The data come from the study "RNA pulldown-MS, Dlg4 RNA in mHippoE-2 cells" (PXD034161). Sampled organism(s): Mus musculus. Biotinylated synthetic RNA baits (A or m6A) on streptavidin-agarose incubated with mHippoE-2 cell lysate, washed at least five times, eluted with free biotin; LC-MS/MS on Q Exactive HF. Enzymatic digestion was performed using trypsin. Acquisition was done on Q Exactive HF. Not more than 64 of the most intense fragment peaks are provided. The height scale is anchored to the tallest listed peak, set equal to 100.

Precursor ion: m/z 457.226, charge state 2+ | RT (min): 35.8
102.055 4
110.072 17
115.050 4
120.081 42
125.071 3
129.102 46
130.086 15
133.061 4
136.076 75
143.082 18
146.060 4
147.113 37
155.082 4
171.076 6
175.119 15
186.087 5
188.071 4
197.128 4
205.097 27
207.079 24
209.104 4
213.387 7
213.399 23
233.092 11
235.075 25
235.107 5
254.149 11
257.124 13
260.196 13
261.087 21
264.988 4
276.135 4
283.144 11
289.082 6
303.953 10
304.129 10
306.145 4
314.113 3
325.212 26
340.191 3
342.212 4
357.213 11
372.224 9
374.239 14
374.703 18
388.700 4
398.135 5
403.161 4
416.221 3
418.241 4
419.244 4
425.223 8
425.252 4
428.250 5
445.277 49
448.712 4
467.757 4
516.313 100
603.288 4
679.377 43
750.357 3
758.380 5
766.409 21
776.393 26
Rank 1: M[Oxidation]SYAANLK
Estimated probability: 99%
Alternative assignments: none close
Chemical formula: C39H64N10O13S | Calculated mass: 912.4375 Da | Explained intensity: 61% | Bond coverage: 7 of 7 | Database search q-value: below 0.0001 | Species: Mus musculus | Residues whose order the peaks leave open: none
Peak assignments: y5 (516.313); imm. Y (136.076); y4 (445.277); y1-H2O (129.102); y6 (679.377); y1 (147.113); b2 (235.075); a2 (207.079); y7 (766.409); internal AA (143.082); y7-H2O²⁺ (374.703); y1-NH3 (130.086); y3 (374.239); y2 (260.196); internal AAN (257.124); y3-NH3 (357.213); parent-CH4SO²⁺ (425.223); b2-CH4SO (171.076); b3 (398.135); internal AN (186.087); y4-NH3 (428.250); internal YA (235.107); parent-NH3²⁺ (448.712); internal YAA (306.145); y6²⁺ (340.191)